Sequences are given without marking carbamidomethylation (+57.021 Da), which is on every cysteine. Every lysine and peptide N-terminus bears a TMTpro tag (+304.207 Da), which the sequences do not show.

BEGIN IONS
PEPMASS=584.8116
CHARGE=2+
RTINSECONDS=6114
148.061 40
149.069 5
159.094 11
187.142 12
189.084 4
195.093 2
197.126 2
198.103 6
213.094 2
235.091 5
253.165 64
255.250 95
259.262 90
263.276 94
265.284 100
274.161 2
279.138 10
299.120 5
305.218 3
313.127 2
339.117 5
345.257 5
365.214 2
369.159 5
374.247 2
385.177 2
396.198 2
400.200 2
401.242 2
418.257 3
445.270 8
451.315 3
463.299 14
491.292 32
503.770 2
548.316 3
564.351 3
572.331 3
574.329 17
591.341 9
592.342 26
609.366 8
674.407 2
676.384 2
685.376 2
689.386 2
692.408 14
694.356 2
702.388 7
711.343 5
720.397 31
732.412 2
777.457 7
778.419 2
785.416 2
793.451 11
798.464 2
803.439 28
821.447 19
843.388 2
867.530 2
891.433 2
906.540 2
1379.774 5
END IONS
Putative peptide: WTQTLSE
Chance of being right: 0.98
Other candidates: none found
Elemental formula: C46[13C]7H82N10[15N]2O17
Calculated monoisotopic mass: 1167.6096 Da
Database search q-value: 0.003
Cleavage: one end was not made by the enzyme
Peak identities:
- 148.06: y1
- 159.09: imm W
- 235.09: y2
- 463.30: a1
- 491.29: b1
- 564.35: a2
- 574.33: b2-H2O
- 592.34: b2
- 692.41: a3
- 702.39: b3-H2O
- 720.40: b3
- 793.45: a4
- 803.44: b4-H2O
- 821.45: b4

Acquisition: This one is from Cricetulus griseus. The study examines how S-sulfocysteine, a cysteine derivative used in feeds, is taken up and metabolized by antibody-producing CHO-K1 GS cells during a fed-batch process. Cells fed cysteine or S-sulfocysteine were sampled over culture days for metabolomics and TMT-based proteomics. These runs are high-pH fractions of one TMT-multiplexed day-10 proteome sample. Recorded for this sample: run type: fraction series; strain: CHO-K1 GS; material: cells; extract: tryptic peptides, high pH reversed-phase fraction; fraction: fraction 2. Protein digestion was performed with trypsin. The measurements were made on timsTOF Pro.